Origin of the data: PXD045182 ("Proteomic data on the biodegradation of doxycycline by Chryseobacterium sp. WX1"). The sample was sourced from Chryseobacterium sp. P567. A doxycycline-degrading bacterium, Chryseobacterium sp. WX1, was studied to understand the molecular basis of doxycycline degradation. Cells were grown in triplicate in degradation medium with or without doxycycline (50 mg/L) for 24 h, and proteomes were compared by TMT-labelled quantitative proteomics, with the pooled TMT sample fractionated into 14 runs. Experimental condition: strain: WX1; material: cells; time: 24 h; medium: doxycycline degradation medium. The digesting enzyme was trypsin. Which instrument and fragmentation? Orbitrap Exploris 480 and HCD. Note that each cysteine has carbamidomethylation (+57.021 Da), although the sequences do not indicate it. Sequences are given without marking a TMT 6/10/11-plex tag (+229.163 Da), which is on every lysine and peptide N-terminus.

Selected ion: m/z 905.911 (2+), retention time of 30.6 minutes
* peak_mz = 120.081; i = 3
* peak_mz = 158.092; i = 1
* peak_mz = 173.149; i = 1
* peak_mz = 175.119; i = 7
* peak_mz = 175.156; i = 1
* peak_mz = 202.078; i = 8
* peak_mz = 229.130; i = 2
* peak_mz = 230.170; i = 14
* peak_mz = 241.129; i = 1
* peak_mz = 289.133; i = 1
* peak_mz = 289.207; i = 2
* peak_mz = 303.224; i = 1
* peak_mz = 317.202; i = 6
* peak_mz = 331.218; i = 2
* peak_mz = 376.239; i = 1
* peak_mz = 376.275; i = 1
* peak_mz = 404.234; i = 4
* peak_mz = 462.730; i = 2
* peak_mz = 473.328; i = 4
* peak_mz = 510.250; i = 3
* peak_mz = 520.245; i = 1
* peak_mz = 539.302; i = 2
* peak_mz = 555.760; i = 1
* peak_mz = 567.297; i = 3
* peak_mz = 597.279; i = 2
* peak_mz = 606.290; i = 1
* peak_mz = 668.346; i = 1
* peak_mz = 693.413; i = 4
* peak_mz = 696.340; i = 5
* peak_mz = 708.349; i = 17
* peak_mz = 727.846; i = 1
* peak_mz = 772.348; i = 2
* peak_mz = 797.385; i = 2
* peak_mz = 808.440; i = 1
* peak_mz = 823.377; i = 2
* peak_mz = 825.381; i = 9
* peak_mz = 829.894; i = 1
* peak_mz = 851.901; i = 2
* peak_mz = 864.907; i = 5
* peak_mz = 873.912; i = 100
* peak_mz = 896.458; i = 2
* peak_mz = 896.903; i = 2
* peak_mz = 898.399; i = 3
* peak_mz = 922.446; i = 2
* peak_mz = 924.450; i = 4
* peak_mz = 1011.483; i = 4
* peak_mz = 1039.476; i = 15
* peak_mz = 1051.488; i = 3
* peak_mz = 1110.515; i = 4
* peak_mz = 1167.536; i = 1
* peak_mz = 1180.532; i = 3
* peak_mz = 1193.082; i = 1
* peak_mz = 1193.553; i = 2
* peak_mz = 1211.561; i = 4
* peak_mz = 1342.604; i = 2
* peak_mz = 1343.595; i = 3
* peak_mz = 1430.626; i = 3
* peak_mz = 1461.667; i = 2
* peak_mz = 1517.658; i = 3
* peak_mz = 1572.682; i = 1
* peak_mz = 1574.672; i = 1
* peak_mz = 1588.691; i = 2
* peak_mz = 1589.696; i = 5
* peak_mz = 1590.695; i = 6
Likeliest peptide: SSYEEVDATM(+15.99)FMR [low]; SSYEEVDATMFM(+15.99)R [low]
Same sequence; the site is what is uncertain.
Fragment assignments (top candidate): 873.912 is precursor-CH4SO^2+ | 708.349 is y6-CH4SO | 1039.476 is b7 | 230.170 is intact tag | 825.381 is b5 | 175.119 is y1 | 317.202 is b1 | 696.340 is b4 | 924.450 is b6 | 1110.515 is b8 | 404.234 is b2 | 1011.483 is a7 | 1211.561 is b9 | 1430.626 is y12-CH4SO | 1051.488 is y9-CH4SO | 1343.595 is y11-CH4SO | 567.297 is b3 | 1180.532 is y10-CH4SO | 120.081 is imm(F) | 772.348 is y6 | 922.446 is y8-CH4SO | 289.207 is a1 | 539.302 is a3 | 1193.553 is b9-H2O | 823.377 is y7-CH4SO | 896.458 is a6 | 896.903 is precursor-H2O^2+ | 797.385 is a5 | 668.346 is a4 | 376.239 is a2 | 158.092 is y1-NH3 | 289.133 is y2-NH3